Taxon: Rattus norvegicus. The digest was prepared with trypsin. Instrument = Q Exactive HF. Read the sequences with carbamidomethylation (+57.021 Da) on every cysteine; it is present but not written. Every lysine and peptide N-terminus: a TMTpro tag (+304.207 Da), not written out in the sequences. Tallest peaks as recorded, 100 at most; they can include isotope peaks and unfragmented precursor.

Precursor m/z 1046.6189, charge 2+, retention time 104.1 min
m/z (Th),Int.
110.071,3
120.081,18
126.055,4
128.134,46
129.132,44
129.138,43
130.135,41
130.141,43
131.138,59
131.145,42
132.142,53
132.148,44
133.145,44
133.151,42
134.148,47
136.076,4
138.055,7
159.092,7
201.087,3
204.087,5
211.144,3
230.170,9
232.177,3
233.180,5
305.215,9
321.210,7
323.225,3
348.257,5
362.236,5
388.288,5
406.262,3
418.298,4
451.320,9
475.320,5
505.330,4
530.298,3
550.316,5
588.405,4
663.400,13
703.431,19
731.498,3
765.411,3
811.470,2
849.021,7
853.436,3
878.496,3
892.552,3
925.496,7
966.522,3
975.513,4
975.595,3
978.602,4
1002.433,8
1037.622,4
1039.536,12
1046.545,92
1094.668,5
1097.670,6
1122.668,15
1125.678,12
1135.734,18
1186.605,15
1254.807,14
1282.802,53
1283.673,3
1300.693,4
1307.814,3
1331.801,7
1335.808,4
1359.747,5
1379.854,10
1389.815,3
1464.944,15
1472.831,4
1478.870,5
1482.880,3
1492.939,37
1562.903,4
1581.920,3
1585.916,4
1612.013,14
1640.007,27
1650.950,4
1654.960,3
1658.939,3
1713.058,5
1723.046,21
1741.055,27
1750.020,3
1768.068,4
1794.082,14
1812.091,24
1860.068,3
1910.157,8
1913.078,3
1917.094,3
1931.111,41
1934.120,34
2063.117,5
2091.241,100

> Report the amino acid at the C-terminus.
The residue is tyrosine (Y).

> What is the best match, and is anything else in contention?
{"GLLDKFPLFTAVY": "99%"}

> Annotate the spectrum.
120.081 (imm(F)), 128.134 (tag reporter), 129.132 (tag reporter), 129.138 (tag reporter), 130.135 (tag reporter), 130.141 (tag reporter), 131.138 (tag reporter), 131.145 (tag reporter), 132.142 (tag reporter), 132.148 (tag reporter), 133.145 (tag reporter), 133.151 (tag reporter), 134.148 (tag reporter), 136.076 (imm(Y)), 305.215 (intact tag), 362.236 (b1), 475.320 (b2), 530.298 (int PLFTA), 588.405 (b3), 703.431 (b4), 1037.622 (parent-18^2+), 1135.734 (b5), 1254.807 (a6), 1282.802 (b6), 1379.854 (b7), 1389.815 (y9), 1464.944 (a8), 1492.939 (b8), 1612.013 (a9), 1640.007 (b9), 1713.058 (a10), 1723.046 (b10-18), 1741.055 (b10), 1794.082 (b11-18), 1812.091 (b11)

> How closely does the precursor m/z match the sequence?
The m/z should be 1046.6205 in theory, so the error is -1.6 ppm.

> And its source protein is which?
Glycerol-3-phosphate dehydrogenase [NAD(+)] (Gpd1l, D3ZAP9), residues 316 to 328; number of other genes with the same peptide: 1.